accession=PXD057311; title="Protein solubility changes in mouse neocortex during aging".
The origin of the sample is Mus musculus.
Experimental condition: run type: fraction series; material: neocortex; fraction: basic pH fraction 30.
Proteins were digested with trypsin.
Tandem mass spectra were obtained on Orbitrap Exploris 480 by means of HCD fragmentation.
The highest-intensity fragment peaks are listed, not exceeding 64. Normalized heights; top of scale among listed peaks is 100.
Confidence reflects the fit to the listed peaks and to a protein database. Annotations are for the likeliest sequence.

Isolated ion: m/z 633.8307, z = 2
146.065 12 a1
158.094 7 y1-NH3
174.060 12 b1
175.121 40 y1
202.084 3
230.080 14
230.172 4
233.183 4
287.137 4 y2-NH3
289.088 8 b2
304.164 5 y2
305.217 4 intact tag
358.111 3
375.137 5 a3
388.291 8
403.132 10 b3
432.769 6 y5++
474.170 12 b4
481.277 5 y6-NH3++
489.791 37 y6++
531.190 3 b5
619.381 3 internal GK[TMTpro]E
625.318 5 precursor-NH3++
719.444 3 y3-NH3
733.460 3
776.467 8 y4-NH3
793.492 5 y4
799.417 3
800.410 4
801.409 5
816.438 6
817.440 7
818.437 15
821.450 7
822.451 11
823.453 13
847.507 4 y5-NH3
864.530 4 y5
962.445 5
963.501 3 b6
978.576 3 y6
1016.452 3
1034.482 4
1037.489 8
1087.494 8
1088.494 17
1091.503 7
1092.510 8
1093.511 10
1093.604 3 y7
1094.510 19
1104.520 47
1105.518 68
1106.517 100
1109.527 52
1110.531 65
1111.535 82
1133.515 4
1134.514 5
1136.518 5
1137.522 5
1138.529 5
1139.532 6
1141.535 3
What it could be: {"[Acetyl]-MDNAGK[TMTpro]ER": 0.99}
Modifications: acetylation on the N-terminus and a TMTpro tag on K6; Monoisotopic mass: 1265.6359 Da; Precursor mass error: +8.7 ppm; Cleavages seen: 7 of 7; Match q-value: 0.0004; Source protein: Beta-soluble NSF attachment protein (Napb, P28663); Location: 1-8; Organism: Mus musculus; Measured neutral mass: 1265.647 Da